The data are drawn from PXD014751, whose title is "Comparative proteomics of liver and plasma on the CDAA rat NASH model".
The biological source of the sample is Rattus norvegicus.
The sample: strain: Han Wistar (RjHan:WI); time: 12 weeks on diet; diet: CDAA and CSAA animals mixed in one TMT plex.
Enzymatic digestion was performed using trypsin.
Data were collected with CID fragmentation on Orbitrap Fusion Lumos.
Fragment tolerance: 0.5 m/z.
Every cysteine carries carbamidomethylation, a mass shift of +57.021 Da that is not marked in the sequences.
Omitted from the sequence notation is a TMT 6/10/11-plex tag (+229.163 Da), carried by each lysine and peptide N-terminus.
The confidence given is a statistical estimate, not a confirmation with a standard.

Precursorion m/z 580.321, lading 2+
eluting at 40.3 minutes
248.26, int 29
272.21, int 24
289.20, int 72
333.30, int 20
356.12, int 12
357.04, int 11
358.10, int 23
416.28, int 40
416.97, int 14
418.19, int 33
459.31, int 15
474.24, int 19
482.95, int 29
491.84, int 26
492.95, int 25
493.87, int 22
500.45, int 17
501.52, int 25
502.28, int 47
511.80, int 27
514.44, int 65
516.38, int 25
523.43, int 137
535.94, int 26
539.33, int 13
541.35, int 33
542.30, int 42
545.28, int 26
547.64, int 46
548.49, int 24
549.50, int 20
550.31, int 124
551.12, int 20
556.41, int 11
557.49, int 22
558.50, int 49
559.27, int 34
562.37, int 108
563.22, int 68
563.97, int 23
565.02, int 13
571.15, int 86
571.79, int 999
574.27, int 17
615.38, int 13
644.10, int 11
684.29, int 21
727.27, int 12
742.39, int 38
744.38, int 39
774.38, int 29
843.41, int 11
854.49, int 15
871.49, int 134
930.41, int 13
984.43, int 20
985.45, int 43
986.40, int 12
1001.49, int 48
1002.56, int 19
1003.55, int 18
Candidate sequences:
  RLNEENR	75%
  IQDRENR	20%
Observed mass: 1158.627 Da
What each peak is (first sequence): prec-H2O^2 571.79; b5 871.49; y2 289.20; b6 985.45; b4 742.39; y3 418.19; y6 774.38; y2-NH3 272.21; b6 isotope 986.40